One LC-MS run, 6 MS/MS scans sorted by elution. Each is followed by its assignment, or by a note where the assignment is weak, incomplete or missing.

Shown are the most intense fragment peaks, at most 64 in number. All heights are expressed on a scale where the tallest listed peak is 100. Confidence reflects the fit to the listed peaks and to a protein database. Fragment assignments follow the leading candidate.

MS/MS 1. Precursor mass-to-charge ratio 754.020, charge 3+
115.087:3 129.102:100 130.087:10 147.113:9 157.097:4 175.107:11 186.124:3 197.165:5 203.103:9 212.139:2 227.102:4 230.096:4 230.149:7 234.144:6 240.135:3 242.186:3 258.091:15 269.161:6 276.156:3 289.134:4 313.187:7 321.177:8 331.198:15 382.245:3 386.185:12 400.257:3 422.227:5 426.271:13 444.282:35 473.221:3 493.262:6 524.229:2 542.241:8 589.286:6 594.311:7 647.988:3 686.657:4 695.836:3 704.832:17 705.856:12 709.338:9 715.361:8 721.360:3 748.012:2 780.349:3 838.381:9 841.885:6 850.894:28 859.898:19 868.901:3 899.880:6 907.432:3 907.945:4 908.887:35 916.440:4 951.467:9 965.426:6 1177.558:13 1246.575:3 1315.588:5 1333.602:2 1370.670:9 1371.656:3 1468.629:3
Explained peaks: 147.113 -> y1 +K; 234.144 -> y2 +S; 321.177 -> y3 +S; 422.227 -> y4 +T; 493.262 -> y5 +A; 594.311 -> y6 +T; 709.338 -> y7 +D; 838.381 -> y8 +E; 951.467 -> y9 +L; 1177.558 -> y11 +PE; 589.286 -> y11^2+; 780.349 -> y14^2+ +KSS[+79.9663]; 908.887 -> y16^2+ +PC[+57.0215]; 965.426 -> y17^2+ +I; 686.657 -> y18^3+ +K; 203.103 -> b2 +TT; 331.198 -> b3 +K; 444.282 -> b4 +I; 129.102 -> y1-H2O; 130.087 -> y1-NH3; 1246.575 -> y12-H3PO4; 1333.602 -> y13-H3PO4; 859.898 -> y16-H3PO4^2+; 899.880 -> y16-H2O^2+; 916.440 -> y17-H3PO4^2+; 313.187 -> b3-H2O; 157.097 -> b3-H2O^2+; 426.271 -> b4-H2O; 175.107 -> a2; 721.360 -> parent-H3PO4^3+; 748.012 -> parent-H2O^3+; 212.139 -> TK-H2O internal; 227.102 -> PE internal; 230.096 -> PC[+57.0215]-CO internal; 230.149 -> TK internal; 242.186 -> KI internal; 258.091 -> PC[+57.0215] internal; 289.134 -> C[+57.0215]K internal; 386.185 -> PC[+57.0215]K internal; 473.221 -> PC[+57.0215]KS internal
Suggested sequence: TTKIPC[+57.0215]KSS[+79.9663]PELEDTATSSK, moderate, 80% / TTKIPC[+57.0215]KS[+79.9663]SPELEDTATSSK, very weak, 15%
Observed mass: 2259.038 Da

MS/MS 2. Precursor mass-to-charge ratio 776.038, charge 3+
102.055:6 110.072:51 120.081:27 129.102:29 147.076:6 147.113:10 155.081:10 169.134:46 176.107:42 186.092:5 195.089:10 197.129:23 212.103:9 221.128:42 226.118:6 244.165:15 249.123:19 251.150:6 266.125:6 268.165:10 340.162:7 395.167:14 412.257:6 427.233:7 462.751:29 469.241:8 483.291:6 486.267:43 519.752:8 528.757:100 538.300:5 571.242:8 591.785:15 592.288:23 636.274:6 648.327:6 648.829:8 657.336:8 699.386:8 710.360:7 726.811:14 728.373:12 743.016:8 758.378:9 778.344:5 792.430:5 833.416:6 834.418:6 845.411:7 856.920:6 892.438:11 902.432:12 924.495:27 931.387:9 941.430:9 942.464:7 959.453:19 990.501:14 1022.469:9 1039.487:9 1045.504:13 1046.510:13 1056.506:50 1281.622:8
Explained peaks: 147.113 -> y1 +K; 486.267 -> y4 +PNQ; 758.378 -> y7 +GSQ; 845.411 -> y8 +S; 902.432 -> y9 +G; 959.453 -> y10 +G; 1056.506 -> y11 +P; 528.757 -> y11^2+; 1281.622 -> y14 +PGA; 941.430 -> y19^2+; 1039.487 -> y21^2+ +PV; 249.123 -> b2 +FT; 129.102 -> y1-H2O; 469.241 -> y4-NH3; 519.752 -> y11-H2O^2+; 856.920 -> y18-H3PO4^2+; 892.438 -> y19-H3PO4^2+; 990.501 -> y21-H3PO4^2+; 427.233 -> b4-H2O; 221.128 -> a2; 155.081 -> PG internal; 169.134 -> PV-CO internal; 197.129 -> PV internal; 212.103 -> PN internal; 226.118 -> QP internal; 268.165 -> PVA internal; 340.162 -> QPN internal; 483.291 -> PVASK internal; 120.081 -> imm. F
Suggested sequence: FTPVASKFS[+79.9663]PGAPGGSGSQPNQK, strong, 90% / FTPVAS[+79.9663]KFSPGAPGGSGSQPNQK, very weak, 5%
Mods: phosphorylation on S9
Molecular formula: C99H153N28O35P
Share of listed intensity explained: 57%
Observed mass: 2325.092 Da

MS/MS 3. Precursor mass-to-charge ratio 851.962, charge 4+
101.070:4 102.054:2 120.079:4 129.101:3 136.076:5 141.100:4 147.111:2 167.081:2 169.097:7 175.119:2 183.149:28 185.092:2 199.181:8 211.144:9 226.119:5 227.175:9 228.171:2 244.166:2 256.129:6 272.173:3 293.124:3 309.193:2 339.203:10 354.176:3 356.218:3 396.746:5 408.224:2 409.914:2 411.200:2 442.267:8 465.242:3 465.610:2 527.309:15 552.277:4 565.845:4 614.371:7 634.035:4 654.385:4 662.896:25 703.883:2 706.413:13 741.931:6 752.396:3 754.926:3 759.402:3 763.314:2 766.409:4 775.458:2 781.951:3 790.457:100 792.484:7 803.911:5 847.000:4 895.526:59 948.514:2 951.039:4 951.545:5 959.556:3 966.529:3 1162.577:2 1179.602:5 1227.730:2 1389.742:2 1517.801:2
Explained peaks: 175.119 -> y1 +R; 272.173 -> y2 +P; 792.484 -> y7; 396.746 -> y7^2+; 565.845 -> y10^2+ +PQI; 1227.730 -> y11 +P; 614.371 -> y11^2+; 409.914 -> y11^3+; 662.896 -> y12^2+ +P; 442.267 -> y12^3+; 706.413 -> y13^2+ +S; 741.931 -> y14^2+ +A; 790.457 -> y15^2+ +P; 527.309 -> y15^3+; 847.000 -> y16^2+ +I; 895.526 -> y17^2+ +P; 959.556 -> y18^2+ +Q; 227.175 -> b2 +IL; 356.218 -> b3 +E; 766.409 -> b7; 966.529 -> b9 +SL; 775.458 -> y7-NH3; 654.385 -> y12-NH3^2+; 781.951 -> y15-NH3^2+; 951.039 -> y18-NH3^2+; 948.514 -> b9-H2O; 1179.602 -> b12-H3PO4; 1389.742 -> b14-H3PO4; 1517.801 -> b15-H3PO4; 199.181 -> a2; 167.081 -> SP-H2O internal; 169.097 -> PA internal; 183.149 -> PL-CO internal; 185.092 -> SP internal; 211.144 -> PL internal; 226.119 -> PQ internal; 256.129 -> PAS internal; 339.203 -> PLQ internal; 354.176 -> PQQ internal; 411.200 -> GPQQ internal; 101.070 -> imm. Q; 102.054 -> imm. E; 951.545 -> y18-NH3^2+ 13C
Suggested sequence: ILEGPQQSLSGS[+79.9663]PLQPIPASPPPQIPPGLRPR, moderate, 65% / ILEGPQQSLS[+79.9663]GSPLQPIPASPPPQIPPGLRPR, very weak, 20% / ILEGPQQS[+79.9663]LSGSPLQPIPASPPPQIPPGLRPR, very weak, 15%
Observed mass: 3403.819 Da

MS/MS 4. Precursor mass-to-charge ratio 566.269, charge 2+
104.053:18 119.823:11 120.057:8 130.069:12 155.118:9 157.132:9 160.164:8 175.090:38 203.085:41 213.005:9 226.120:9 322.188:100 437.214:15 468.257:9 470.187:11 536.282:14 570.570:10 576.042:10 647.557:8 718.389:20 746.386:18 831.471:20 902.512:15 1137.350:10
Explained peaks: 322.188 -> y2 +FR; 437.214 -> y3 +D; 536.282 -> y4 +V; 203.085 -> b2 +MA; 718.389 -> y6-H3PO4; 831.471 -> y7-H3PO4; 902.512 -> y8-H3PO4; 175.090 -> a2; 104.053 -> imm. M
Suggested sequence: MALS[+79.9663]IVDFR, very strong, 99%
Mods: phosphorylation on S4
Molecular formula: C47H79N12O16PS
Share of listed intensity explained: 65%
Observed mass: 1130.523 Da

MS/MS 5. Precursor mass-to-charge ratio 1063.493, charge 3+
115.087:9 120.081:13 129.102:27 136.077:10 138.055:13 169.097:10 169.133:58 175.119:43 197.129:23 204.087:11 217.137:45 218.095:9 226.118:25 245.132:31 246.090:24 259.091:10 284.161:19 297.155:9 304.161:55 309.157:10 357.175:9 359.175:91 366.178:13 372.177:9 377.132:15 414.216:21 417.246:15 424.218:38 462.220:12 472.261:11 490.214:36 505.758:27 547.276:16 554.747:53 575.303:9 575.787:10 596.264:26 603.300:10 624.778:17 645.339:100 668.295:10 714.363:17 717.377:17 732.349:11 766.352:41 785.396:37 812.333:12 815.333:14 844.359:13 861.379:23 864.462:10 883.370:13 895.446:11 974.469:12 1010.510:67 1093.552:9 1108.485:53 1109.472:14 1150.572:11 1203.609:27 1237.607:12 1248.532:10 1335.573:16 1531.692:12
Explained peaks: 175.119 -> y1 +R; 304.161 -> y2 +E; 417.246 -> y3 +I; 645.339 -> y5 +PM; 812.333 -> y6 +S[+79.9663]; 883.370 -> y7 +A; 1108.485 -> y9 +PQ; 554.747 -> y9^2+; 815.333 -> y14^2+; 245.132 -> b2 +IM; 359.175 -> b3 +N; 490.214 -> b4 +M; 603.300 -> b5 +I; 732.349 -> b6 +E; 861.379 -> b7 +E; 974.469 -> b8 +I; 1203.609 -> b10 +KT; 714.363 -> y6-H3PO4; 785.396 -> y7-H3PO4; 1010.510 -> y9-H3PO4; 505.758 -> y9-H3PO4^2+; 596.264 -> y10-H3PO4^2+; 624.778 -> y11-H3PO4^2+; 1335.573 -> y12-H3PO4; 668.295 -> y12-H3PO4^2+; 1531.692 -> y14-H3PO4; 766.352 -> y14-H3PO4^2+; 844.359 -> b7-NH3; 217.137 -> a2; 462.220 -> a4; 575.303 -> a5; 169.097 -> PA internal; 169.133 -> PV-CO internal; 197.129 -> PV internal; 218.095 -> MN-CO internal; 226.118 -> PQ internal; 246.090 -> MN internal; 259.091 -> EE internal; 284.161 -> PVS internal; 297.155 -> PQA internal; 357.175 -> TPAS internal; 372.177 -> IEE internal; 377.132 -> MNM internal
Suggested sequence: IMNMIEEIKTPASTPVSGT[+79.9663]PQAS[+79.9663]PMIER, strong, 95%
Mods: phosphorylation on T19 and phosphorylation on S23
Molecular formula: C129H220N34O49P2S3
Share of listed intensity explained: 80%
Observed mass: 3187.457 Da

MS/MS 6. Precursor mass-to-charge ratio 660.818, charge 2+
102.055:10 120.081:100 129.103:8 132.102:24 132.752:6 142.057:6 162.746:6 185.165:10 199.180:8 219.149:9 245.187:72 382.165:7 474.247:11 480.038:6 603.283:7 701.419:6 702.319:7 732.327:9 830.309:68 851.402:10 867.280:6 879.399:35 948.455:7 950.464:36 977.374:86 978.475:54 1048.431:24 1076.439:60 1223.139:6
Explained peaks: 132.102 -> y1 +L; 245.187 -> y2 +L; 830.309 -> b6; 977.374 -> b7 +F; 1076.439 -> b8 +V; 474.247 -> b4-H3PO4; 603.283 -> b5-H3PO4; 732.327 -> b6-H3PO4; 879.399 -> b7-H3PO4; 978.475 -> b8-H3PO4; 102.055 -> imm. E; 120.081 -> imm. F
Suggested sequence: RFS[+79.9663]TEEFVLL, weak, 60% / RFST[+79.9663]EEFVLL, weak, 40%
Observed mass: 1319.621 Da

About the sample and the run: organism=Homo sapiens. Sample details: health: multiple myeloma; strain: MM.1S; extract: phosphopeptide enrichment (Fe3+-IMAC). Digestion of the proteins employed trypsin. Fragmentation by HCD; spectra measured on Q Exactive Plus.